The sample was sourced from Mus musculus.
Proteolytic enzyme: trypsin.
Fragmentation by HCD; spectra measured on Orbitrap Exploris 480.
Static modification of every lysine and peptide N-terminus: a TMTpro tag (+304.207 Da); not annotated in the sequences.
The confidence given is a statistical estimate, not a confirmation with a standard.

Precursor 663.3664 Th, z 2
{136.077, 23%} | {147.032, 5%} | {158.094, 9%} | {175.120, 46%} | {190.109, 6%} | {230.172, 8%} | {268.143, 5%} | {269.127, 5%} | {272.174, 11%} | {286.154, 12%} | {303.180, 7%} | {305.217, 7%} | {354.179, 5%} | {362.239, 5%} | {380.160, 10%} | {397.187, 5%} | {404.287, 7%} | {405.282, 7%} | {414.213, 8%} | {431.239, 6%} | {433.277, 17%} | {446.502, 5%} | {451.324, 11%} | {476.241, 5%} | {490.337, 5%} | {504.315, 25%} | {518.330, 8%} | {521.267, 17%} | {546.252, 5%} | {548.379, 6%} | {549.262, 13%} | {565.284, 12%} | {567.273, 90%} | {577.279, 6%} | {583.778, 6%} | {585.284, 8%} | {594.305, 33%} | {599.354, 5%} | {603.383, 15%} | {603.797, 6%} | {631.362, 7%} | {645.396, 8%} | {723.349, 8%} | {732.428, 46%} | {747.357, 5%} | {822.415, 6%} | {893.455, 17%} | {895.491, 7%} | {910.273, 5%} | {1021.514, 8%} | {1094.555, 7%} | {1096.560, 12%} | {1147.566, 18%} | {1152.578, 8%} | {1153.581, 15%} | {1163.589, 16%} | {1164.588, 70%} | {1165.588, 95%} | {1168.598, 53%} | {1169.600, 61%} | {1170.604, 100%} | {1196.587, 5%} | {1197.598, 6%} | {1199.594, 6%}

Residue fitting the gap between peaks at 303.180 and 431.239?
For a gap of 128.059, the match is glutamine (Q), with residue mass 128.059.

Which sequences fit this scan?
* QAVEYQQR | firm, 99%

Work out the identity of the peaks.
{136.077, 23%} immonium Y | {147.032, 5%} unassigned | {158.094, 9%} y1-NH3 | {175.120, 46%} y1 | {190.109, 6%} unassigned | {230.172, 8%} unassigned | {268.143, 5%} unassigned | {269.127, 5%} unassigned | {272.174, 11%} unassigned | {286.154, 12%} y2-NH3 | {303.180, 7%} y2 | {305.217, 7%} cleaved tag | {354.179, 5%} unassigned | {362.239, 5%} unassigned | {380.160, 10%} unassigned | {397.187, 5%} unassigned | {404.287, 7%} unassigned | {405.282, 7%} a1 | {414.213, 8%} y3-NH3 | {431.239, 6%} y3 | {433.277, 17%} b1 | {446.502, 5%} unassigned | {451.324, 11%} unassigned | {476.241, 5%} unassigned | {490.337, 5%} unassigned | {504.315, 25%} b2 | {518.330, 8%} unassigned | {521.267, 17%} unassigned | {546.252, 5%} unassigned | {548.379, 6%} unassigned | {549.262, 13%} unassigned | {565.284, 12%} unassigned | {567.273, 90%} unassigned | {577.279, 6%} y4-NH3 | {583.778, 6%} unassigned | {585.284, 8%} unassigned | {594.305, 33%} y4 | {599.354, 5%} unassigned | {603.383, 15%} b3 | {603.797, 6%} unassigned | {631.362, 7%} unassigned | {645.396, 8%} unassigned | {723.349, 8%} y5 | {732.428, 46%} b4 | {747.357, 5%} unassigned | {822.415, 6%} y6 | {893.455, 17%} y7 | {895.491, 7%} b5 | {910.273, 5%} unassigned | {1021.514, 8%} unassigned | {1094.555, 7%} unassigned | {1096.560, 12%} unassigned | {1147.566, 18%} unassigned | {1152.578, 8%} unassigned | {1153.581, 15%} unassigned | {1163.589, 16%} unassigned | {1164.588, 70%} unassigned | {1165.588, 95%} unassigned | {1168.598, 53%} unassigned | {1169.600, 61%} unassigned | {1170.604, 100%} unassigned | {1196.587, 5%} unassigned | {1197.598, 6%} unassigned | {1199.594, 6%} unassigned

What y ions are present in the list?
y1, y2, y3, y4, y5, y6 and y7.

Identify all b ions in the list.
b1, b2, b3, b4 and b5.

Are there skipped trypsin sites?
Missed sites: 0.